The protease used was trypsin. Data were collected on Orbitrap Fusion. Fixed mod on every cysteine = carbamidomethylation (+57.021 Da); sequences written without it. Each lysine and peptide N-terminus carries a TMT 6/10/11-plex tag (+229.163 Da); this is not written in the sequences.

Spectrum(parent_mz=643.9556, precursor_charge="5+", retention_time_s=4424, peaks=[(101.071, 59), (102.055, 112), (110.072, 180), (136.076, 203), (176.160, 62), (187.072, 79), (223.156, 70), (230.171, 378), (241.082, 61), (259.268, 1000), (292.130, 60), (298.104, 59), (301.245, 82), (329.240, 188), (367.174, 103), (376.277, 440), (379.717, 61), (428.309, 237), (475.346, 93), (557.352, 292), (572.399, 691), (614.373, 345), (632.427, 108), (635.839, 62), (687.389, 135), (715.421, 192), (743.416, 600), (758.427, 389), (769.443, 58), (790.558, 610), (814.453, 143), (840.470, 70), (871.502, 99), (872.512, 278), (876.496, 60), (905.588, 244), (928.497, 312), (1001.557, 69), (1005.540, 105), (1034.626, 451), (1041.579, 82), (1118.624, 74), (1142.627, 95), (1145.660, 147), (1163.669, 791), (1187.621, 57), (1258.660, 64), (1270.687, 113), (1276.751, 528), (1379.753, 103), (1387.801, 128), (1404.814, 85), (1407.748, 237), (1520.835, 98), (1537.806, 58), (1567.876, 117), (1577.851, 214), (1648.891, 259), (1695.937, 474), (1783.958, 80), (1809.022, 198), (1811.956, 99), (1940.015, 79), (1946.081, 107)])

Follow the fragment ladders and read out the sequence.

Taking the precursor at m/z 643.9556 with its charge of 5+, we get a neutral mass of 3214.742 Da.

y ions: C-terminus first, starting mass water plus a proton (19.018):
y1 376.277: +357.259 = K(+229.16)
y3 790.558: +414.281 = a mass that would fit G + K(+229.16)
y4 905.588: +115.030 = perhaps D
y5 1034.626: +129.038 = E
y6 1163.669: +129.043 = E
y7 1276.751: +113.082 = L/I
y8 1404.814: +128.063 = Q
y9 1567.876: +163.062 = Y
y 1695.937: +128.061 = a mass that would fit Q, or A + G
y 1809.022: +113.085 = L/I
y 1946.081: +137.059 = H
From: last y ion; to: whole peptide (MH+); difference: 1269.67 = an unresolved gap

The b series goes from the N-terminus, and its starting value is a proton (1.007):
b1 329.240: +328.233 = V with the terminal +229.16
b2 428.309: +99.069 = V
b3 557.352: +129.043 = E
b4 614.373: +57.021 = G
b5 743.416: +129.043 = E
b6 814.453: +71.037 = A
b 928.497: +114.044 = perhaps N, or G + G
b 1041.579: +113.082 = L/I
b 1142.627: +101.048 = T
b 1270.687: +128.060 = Q
b 1407.748: +137.061 = H
b 1520.835: +113.087 = L/I
b 1577.851: +57.016 = G
b 1648.891: +71.040 = A
b 1811.956: +163.065 = Y
b 1940.015: +128.059 = Q

Result: VVEGEA(114.044 Da)LTQHLGAYQLEE(115.030 Da)(414.281 Da)K, incomplete where a mass is shown. Each L may be isoleucine.

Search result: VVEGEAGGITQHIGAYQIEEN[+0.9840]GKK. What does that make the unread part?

GG weighs 114.043, for the gap of 114.044.
N[+0.9840] weighs 115.027, for the gap of 115.030.
GK[+229.1629] weighs 414.279, for the gap of 414.281.
Calculated mass 3214.744 Da; observed 3214.742 Da.

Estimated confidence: high
Peak annotations:
101.071  imm Q
102.055  imm E
110.072  imm H
136.076  imm Y
187.072  int EG
230.171  whole tag
292.130  int YQ
301.245  a(1)+
329.240  b(1)+
367.174  int TQH
376.277  y(1)+
428.309  b(2)+
557.352  b(3)+
614.373  b(4)+
715.421  a(5)+
743.416  b(5)+
790.558  y(3)+
814.453  b(6)+
905.588  y(4)+
928.497  b(8)+
1034.626  y(5)+
1041.579  b(9)+
1142.627  b(10)+
1145.660  y(6)-H2O+
1163.669  y(6)+
1270.687  b(11)+
1276.751  y(7)+
1379.753  a(12)+
1404.814  y(8)+
1407.748  b(12)+
1520.835  b(13)+
1567.876  y(9)+
1577.851  b(14)+
1648.891  b(15)+
1695.937  y(11)+
1783.958  a(16)+
1809.022  y(12)+
1811.956  b(16)+
1940.015  b(17)+
1946.081  y(13)+